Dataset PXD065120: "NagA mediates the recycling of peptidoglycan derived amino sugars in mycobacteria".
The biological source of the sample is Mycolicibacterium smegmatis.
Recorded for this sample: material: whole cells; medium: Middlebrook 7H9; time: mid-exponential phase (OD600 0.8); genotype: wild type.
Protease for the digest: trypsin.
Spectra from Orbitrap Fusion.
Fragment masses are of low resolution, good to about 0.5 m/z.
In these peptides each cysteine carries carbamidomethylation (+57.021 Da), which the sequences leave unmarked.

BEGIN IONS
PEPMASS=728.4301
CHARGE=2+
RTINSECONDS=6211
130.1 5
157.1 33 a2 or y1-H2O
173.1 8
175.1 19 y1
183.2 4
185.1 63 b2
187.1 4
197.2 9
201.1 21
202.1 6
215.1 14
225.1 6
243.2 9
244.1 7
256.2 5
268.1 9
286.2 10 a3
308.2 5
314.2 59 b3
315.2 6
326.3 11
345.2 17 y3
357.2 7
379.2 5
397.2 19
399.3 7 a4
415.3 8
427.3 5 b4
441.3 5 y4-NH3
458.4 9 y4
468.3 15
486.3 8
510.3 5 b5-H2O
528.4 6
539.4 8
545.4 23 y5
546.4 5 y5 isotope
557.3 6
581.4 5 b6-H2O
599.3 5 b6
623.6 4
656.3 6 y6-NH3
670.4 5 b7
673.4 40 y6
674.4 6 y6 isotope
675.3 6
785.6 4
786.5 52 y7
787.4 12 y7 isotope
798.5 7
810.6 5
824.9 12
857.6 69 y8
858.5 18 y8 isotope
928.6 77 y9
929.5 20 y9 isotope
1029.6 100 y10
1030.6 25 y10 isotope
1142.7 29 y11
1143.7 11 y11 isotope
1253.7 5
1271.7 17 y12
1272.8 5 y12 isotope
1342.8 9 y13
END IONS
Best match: IAELTAALQSLGLR (confidence 99%)
Precursor mass error: -0.0 ppm; Protein: 1D-myo-inositol 2-acetamido-2-deoxy-alpha-D-glucopyranoside deacetylase (mshB, A0R2I7); Residues: 71-84; Measured neutral mass: 1454.846 Da; Stretches of unproven order: G12-L13